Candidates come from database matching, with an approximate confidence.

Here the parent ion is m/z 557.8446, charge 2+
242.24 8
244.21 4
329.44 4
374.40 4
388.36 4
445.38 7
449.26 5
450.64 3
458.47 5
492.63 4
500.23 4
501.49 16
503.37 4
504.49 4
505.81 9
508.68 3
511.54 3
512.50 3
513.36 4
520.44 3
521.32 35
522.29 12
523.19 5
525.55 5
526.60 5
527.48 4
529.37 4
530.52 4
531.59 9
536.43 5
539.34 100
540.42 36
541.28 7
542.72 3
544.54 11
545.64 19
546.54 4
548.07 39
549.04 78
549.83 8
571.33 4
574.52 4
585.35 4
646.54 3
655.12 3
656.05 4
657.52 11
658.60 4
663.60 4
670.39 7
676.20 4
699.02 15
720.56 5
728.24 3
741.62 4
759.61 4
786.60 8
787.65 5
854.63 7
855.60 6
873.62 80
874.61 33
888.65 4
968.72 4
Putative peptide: LKSEIVALNK - 0.99
PTMs: none; Error: -1.0 ppm; Protein match: Ras-specific guanine nucleotide-releasing factor 2 (Rasgrf2, P70392); Position in protein: 178-187; Organism: Mus musculus; Neutral mass: 1113.675 Da
Assignments: 242.24 = b2, 244.21 = y2-NH3, 374.40 = y3, 445.38 = y4, 458.47 = b4, 501.49 = y9^2+, 544.54 = y5, 549.04 = precursor-H2O^2+, 571.33 = b5, 657.52 = y6, 658.60 = y6 13C, 741.62 = b7, 786.60 = y7, 787.65 = y7 13C, 854.63 = b8, 873.62 = y8, 874.61 = y8 13C, 968.72 = b9

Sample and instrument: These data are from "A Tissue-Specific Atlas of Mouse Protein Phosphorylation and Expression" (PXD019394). The sample was sourced from Mus musculus. Digestion enzyme: trypsin. How were the spectra acquired? On LTQ Orbitrap, using CID. MS2 resolution: low (0.5 m/z tolerance).